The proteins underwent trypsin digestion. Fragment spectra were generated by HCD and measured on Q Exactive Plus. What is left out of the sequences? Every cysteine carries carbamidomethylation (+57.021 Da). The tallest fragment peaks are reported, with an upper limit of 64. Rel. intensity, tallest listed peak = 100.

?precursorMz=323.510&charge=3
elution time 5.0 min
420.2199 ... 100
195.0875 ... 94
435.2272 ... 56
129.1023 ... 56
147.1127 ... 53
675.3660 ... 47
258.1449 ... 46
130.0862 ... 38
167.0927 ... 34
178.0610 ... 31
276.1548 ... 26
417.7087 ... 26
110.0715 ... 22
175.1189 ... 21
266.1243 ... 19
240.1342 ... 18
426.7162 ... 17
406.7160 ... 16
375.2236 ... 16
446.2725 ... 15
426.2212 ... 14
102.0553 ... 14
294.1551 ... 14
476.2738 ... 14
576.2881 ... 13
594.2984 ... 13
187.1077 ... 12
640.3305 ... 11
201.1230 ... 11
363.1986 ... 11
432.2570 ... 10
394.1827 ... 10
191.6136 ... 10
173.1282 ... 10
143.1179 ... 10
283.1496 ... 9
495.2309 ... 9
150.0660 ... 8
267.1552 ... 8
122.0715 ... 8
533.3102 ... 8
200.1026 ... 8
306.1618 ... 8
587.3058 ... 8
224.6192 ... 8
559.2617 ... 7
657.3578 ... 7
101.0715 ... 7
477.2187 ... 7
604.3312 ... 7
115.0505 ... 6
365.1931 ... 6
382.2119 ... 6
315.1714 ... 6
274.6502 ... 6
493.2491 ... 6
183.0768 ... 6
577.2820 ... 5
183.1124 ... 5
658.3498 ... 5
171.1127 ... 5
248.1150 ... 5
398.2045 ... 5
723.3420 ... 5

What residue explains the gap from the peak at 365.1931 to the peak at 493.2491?
The spacing comes out at 128.0560. That corresponds to glutamine (Q), residue mass 128.0586.

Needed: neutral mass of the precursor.
That works out to 967.508 Da: (m/z − 1.00728) × 3.

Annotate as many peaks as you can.
ion	m/z
y1	147.1127
y2	276.1548
y3	375.2236
y4	476.2738
y5	604.3312
y6	675.3660
y7^2	406.7160
y8^2	435.2272
b3	294.1551
b4	365.1931
b5	493.2491
b6	594.2984
y1-NH3	130.0862
y2-H2O	258.1449
y5-NH3	587.3058
y6-H2O	657.3578
y7-NH3^2	398.2045
y8-H2O^2	426.2212
y8-NH3^2	426.7162
b6-H2O	576.2881
a2	129.1023
GH-CO internal	167.0927
TV-CO internal	173.1282
TV-H2O internal	183.1124
GH internal	195.0875
AQ internal	200.1026
TV internal	201.1230
GHA internal	266.1243
GHAQ internal	394.1827
imm(Q)	101.0715
imm(E)	102.0553
imm(H)	110.0715

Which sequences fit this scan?
VGHAQTVEK
Confidence: very high

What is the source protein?
Magnesium-protoporphyrin IX methyltransferase C-terminal domain-containing protein (AXG93_4242s1170, A0A176VXG3), residues 131 to 139 (other genes whose proteins hold it: 1).